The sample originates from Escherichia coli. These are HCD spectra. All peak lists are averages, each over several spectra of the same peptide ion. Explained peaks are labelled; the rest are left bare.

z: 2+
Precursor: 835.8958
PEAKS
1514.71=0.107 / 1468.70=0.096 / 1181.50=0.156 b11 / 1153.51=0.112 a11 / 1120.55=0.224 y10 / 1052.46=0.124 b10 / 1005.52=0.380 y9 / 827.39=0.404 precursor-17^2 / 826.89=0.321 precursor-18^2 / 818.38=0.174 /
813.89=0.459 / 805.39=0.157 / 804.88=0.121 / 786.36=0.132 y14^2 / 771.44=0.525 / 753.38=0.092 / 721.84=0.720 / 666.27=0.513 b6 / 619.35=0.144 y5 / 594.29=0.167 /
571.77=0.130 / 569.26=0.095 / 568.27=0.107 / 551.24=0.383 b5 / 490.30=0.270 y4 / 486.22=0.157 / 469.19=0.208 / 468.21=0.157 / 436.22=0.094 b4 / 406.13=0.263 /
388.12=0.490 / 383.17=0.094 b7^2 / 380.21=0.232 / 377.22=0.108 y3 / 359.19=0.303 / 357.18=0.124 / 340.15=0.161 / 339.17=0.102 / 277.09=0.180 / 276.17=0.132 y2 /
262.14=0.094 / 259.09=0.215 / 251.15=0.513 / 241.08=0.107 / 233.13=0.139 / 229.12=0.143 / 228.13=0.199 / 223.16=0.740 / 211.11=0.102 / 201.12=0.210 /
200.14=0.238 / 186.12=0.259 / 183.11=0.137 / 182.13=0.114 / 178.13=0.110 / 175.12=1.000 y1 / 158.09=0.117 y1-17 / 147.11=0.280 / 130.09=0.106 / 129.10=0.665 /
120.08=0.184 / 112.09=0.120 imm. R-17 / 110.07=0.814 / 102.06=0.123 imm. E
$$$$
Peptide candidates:
1) VEGKDDVTGEELTTR plus a sodium ion in place of a proton (+21.982 Da), site not determined [near certain]
Species: Escherichia coli